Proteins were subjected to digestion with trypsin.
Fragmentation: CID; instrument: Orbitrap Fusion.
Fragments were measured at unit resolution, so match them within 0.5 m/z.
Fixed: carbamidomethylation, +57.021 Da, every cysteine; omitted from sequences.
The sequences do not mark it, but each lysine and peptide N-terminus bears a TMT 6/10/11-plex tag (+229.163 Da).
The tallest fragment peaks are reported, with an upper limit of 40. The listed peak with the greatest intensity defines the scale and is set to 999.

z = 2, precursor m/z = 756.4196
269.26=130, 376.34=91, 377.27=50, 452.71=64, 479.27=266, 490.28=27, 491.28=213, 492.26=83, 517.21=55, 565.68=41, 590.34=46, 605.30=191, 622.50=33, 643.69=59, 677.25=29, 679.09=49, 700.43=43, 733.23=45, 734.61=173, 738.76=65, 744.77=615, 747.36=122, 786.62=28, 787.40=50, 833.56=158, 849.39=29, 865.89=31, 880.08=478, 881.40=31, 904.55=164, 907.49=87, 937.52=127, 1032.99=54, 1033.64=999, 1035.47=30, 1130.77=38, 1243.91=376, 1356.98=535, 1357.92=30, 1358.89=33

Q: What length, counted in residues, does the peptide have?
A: Peptide length = 11 residues.

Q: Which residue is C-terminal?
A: Histidine, symbol H.

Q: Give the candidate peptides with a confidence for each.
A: FLDEVAEPILH 99%

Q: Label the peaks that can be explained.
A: b7 at 1033.64, b10 at 1356.98, b9 at 1243.91, y4 at 479.27, b3 at 605.30, b4 at 734.61, b6 at 904.55, b5 at 833.56, y2 at 269.26, precursor-18^2+ at 747.36, y8 at 907.49, y5-18 at 590.34, b8 at 1130.77, b10 isotope at 1357.92, b2 at 490.28

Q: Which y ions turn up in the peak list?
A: y2, y4 and y8.

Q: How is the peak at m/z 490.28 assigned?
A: Peak m/z 490.28 -> b2: the first 2 residues (FL), charge 1+.